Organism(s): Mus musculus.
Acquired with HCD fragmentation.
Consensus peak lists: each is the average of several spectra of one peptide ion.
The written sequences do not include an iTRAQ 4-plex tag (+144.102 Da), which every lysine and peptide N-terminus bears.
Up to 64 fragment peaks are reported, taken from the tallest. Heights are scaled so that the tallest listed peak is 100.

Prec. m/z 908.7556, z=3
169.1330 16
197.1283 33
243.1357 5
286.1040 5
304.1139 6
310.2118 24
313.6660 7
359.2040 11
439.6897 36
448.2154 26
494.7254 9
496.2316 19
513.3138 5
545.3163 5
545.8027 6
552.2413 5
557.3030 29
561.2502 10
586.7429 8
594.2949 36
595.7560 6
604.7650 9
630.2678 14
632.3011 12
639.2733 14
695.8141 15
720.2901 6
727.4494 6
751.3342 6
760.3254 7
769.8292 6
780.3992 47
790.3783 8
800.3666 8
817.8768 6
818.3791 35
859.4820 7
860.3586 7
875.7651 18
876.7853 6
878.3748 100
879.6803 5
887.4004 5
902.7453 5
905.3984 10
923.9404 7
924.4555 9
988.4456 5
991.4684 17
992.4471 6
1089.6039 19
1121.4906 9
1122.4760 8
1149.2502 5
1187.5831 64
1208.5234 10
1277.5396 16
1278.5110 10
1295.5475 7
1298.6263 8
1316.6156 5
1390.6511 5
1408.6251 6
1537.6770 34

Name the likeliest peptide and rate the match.
ESSPSWSTDSSLEPVLPGS[+79.9663]PTPSR, probability 98%

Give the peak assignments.
internal PV-CO = 169.1330 | internal PV = 197.1283 | internal LE = 243.1357 | internal STD-H2O = 286.1040 | internal STD = 304.1139 | internal PVL = 310.2118 | y6-H3PO4^2+ = 313.6660 | y3 = 359.2040 | y8^2+ = 439.6897 | b3 = 448.2154 | y9^2+ = 496.2316 | y5 = 557.3030 | y11^2+ = 594.2949 | b5 = 632.3011 | y8-H3PO4 = 780.3992 | a6 = 790.3783 | b6-H2O = 800.3666 | b6 = 818.3791 | y8-H2O = 860.3586 | y8 = 878.3748 | b7-H2O = 887.4004 | parent-H2O^3+ = 902.7453 | b7 = 905.3984 | b8-H2O = 988.4456 | y9 = 991.4684 | y11-H3PO4 = 1089.6039 | b9 = 1121.4906 | b9 M+1 = 1122.4760 | y11 = 1187.5831 | b10 = 1208.5234 | b11-H2O = 1277.5396 | b11 = 1295.5475 | y12-H2O = 1298.6263 | y12 = 1316.6156 | b12 = 1408.6251 | b13 = 1537.6770

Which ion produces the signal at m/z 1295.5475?
Assignment for m/z 1295.5475: b11, i.e. the first 11 residues (ESSPSWSTDSS), charge 1+.

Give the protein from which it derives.
LIM domain-containing protein 1 (Limd1, Q9QXD8), residues 395 to 418.

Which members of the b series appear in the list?
b3, b5, b6, b7, b9, b10, b11, b12 and b13.

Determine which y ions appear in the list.
y3, y5, y8, y9, y11 and y12.